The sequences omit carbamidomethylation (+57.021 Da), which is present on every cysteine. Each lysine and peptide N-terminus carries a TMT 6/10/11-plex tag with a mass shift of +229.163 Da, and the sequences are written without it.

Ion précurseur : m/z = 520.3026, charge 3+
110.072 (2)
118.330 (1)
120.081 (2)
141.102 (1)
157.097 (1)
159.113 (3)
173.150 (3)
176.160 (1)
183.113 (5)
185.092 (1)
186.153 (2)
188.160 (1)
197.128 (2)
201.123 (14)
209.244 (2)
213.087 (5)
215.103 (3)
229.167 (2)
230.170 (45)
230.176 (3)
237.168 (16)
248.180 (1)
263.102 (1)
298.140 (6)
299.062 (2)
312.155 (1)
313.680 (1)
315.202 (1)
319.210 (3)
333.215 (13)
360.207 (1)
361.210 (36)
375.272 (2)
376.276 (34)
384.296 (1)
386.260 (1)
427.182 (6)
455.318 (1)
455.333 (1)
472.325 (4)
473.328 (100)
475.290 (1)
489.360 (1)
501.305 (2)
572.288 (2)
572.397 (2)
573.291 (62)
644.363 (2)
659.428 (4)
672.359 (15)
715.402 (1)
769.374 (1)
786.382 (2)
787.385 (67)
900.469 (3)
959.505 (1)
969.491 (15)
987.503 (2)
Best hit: MPDVDISVPK 99%
Elemental formula: C64[13C]8H121N13[15N]2O20S | Calculated monoisotopic mass: 1557.8842 Da | Error: +1.1 ppm | Intensity explained: 88% | Cleavages seen: 8 of 9 | From protein: Neuroblast differentiation-associated protein AHNAK (AHNAK, Q09666) | Position in protein: 5145-5154 | Precursor neutral mass: 1557.886 Da | Residues whose order the peaks leave open: P2-D3
Peaks accounted for:
  183.113 internal-IS-H2O
  185.092 internal-PD-CO
  197.128 internal-VP
  201.123 internal-IS
  213.087 internal-PD
  215.103 internal-DV
  230.170 tag ion
  237.168 y2++
  312.155 internal-PDV
  333.215 a1+
  361.210 b1+
  376.276 y1+
  427.182 internal-PDVD
  455.318 y2-H2O+
  473.328 y2+
  572.397 y3+
  573.291 b3+
  644.363 a4+
  659.428 y4+
  672.359 b4+
  769.374 b5-H2O+
  787.385 b5+
  900.469 b6+
  959.505 a7+
  969.491 b7-H2O+
  987.503 b7+

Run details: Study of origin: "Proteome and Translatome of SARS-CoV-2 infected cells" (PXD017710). Sample: Homo sapiens. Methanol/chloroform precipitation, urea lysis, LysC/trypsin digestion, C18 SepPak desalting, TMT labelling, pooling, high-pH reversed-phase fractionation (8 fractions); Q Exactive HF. Recorded for this sample: run type: fraction series; material: cells; fraction: 4. Peptides were generated by digestion with trypsin. Spectra were recorded on Q Exactive HF using HCD fragmentation.